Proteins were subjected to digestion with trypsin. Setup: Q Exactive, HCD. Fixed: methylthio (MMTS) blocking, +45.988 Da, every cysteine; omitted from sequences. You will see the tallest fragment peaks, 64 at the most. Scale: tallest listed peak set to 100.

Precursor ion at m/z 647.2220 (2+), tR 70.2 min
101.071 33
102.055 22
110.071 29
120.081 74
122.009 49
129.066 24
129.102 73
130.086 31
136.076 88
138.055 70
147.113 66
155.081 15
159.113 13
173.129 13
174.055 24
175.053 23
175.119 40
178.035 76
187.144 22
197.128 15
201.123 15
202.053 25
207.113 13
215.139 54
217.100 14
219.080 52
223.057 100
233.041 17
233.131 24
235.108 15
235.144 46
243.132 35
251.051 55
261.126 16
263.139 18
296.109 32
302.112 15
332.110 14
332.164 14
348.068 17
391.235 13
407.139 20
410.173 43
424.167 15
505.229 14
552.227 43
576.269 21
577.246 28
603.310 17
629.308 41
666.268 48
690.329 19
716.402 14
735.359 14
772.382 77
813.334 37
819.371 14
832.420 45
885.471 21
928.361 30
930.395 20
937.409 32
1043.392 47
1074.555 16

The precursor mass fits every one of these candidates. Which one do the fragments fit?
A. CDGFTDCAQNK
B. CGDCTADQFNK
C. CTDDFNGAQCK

The answer is C. Matched b and y ion counts: 1 for A, 1 for B and 9 for C.

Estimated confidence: 0.99
Matched peaks:
  147.113 y1 +K
  296.109 y2 +C
  424.167 y3 +Q
  552.227 y5 +GA
  666.268 y6 +N
  813.334 y7 +F
  928.361 y8 +D
  1043.392 y9 +D
  251.051 b2 +CT
  129.102 y1-H2O
  130.086 y1-NH3
  407.139 y3-NH3
  233.041 b2-H2O
  348.068 b3-H2O
  122.009 a1
  223.057 a2
  332.110 internal TDD
  101.071 immonium Q
  120.081 immonium F